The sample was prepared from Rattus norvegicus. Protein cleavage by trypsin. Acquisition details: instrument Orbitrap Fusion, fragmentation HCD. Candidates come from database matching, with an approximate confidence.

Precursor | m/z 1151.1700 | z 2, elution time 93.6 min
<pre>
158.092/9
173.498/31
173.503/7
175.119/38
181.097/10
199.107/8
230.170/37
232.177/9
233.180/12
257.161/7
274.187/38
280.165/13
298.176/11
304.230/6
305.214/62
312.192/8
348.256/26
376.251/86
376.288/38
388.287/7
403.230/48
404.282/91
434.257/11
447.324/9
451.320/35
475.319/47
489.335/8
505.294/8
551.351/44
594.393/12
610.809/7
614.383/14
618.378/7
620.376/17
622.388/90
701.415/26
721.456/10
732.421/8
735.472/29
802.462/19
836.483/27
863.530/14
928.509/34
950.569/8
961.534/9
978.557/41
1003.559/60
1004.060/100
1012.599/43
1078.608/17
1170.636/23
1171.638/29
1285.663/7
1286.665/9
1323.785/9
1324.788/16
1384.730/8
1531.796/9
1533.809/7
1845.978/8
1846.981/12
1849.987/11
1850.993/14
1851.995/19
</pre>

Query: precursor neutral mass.
Neutral mass = 2 × (m/z − 1.00728) = 2300.325 Da.

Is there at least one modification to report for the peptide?
Yes, record a TMTpro tag on the N-terminus and a TMTpro tag on K15.

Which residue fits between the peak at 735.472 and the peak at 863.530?
They sit 128.058 apart, and that matches glutamine (Q) (residue mass 128.059).

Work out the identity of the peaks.
451.320 y(1), 614.383 y(2), 701.415 y(3), 802.462 y(4), 1012.599 y(6), 1323.785 y(9), 404.282 b(1), 551.351 b(2), 622.388 b(3), 735.472 b(4), 863.530 b(5), 978.557 b(6), 961.534 b(6)-NH3, 376.288 a(1), 594.393 a(3), 312.192 PTL internal, 305.214 whole tag

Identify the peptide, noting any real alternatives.
[+304.2071]-VFAIQDPTLPLTSYK[+304.2071] 99%

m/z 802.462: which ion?
The ion y(4) gives the peak at m/z 802.462; it corresponds to the last 4 residues (TSYK), charge 1+.

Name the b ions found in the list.
b1, b2, b3, b4, b5 and b6.

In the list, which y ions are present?
y1, y2, y3, y4, y6 and y9.

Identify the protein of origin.
Phosphoinositide 3-kinase regulatory subunit 4 (Pik3r4, P0C0R5), residues 54 to 68.